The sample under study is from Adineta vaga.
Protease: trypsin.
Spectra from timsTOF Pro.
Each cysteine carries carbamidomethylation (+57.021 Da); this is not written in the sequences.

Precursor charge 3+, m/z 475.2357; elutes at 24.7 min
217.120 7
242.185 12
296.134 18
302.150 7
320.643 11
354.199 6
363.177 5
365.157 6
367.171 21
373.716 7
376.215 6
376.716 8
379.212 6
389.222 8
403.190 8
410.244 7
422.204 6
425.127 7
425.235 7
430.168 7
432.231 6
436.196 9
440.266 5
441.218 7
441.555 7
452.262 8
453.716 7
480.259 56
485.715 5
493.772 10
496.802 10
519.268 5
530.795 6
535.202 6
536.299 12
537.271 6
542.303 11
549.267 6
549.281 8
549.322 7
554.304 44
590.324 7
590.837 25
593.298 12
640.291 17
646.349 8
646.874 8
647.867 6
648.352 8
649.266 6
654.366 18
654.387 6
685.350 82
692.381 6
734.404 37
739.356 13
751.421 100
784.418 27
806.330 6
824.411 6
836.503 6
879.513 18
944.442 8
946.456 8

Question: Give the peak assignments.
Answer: {"296.13": "b3", "320.64": "b6^2+", "367.17": "b4", "441.22": "y3", "441.56": "y11^3+", "452.26": "a5", "480.26": "b5", "536.30": "y4-18", "537.27": "y4-17", "554.30": "y4", "593.30": "y10^2+", "640.29": "b6", "685.35": "y5", "739.36": "b7", "784.42": "y6", "944.44": "y7"}

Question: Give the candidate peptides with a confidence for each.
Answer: THGAICVMLEHR (prob. 0.99)